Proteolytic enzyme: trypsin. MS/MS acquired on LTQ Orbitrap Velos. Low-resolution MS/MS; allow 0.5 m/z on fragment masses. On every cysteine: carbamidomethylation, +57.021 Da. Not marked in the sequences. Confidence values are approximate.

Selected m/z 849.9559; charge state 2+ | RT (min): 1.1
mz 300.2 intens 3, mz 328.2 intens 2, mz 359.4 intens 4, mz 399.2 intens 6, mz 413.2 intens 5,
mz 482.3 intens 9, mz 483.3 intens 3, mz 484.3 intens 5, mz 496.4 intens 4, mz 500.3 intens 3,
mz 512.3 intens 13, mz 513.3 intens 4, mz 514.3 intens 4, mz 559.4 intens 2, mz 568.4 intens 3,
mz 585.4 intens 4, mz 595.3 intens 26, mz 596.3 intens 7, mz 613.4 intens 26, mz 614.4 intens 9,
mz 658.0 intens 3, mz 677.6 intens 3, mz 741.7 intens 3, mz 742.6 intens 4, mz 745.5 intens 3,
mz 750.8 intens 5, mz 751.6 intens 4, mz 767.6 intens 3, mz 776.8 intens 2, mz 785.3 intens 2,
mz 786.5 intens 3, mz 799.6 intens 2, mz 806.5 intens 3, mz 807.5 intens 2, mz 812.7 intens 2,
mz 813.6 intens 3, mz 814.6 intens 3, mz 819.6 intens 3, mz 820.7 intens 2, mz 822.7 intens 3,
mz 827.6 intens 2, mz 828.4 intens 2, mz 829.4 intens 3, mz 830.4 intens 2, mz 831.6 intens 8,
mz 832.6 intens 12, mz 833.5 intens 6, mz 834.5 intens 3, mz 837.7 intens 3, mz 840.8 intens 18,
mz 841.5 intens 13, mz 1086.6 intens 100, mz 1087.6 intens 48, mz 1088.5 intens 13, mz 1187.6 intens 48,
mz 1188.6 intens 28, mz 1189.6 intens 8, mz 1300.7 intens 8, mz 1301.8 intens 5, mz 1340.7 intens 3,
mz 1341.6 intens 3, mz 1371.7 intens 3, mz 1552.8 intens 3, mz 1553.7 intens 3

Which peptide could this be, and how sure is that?
VVEALTPDEADTVLVK, probability 0.99

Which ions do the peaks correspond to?
- 300.2: a3
- 328.2: b3
- 359.4: y3
- 399.2: b4
- 484.3: a5
- 512.3: b5
- 513.3: b5 13C
- 559.4: y5
- 585.4: a6
- 595.3: b6-H2O
- 613.4: b6
- 614.4: b6 13C
- 745.5: y7
- 840.8: precursor-H2O++
- 1086.6: y10
- 1087.6: y10 13C
- 1187.6: y11
- 1188.6: y11 13C
- 1300.7: y12
- 1301.8: y12 13C
- 1340.7: b13
- 1341.6: b13 13C
- 1371.7: y13
- 1552.8: b15
- 1553.7: b15 13C

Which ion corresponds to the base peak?
The peak at m/z 1086.6 belongs to y10, i.e. the last 10 residues (PDEADTVLVK), charge 1+.

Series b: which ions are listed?
b3, b4, b5, b6, b13 and b15.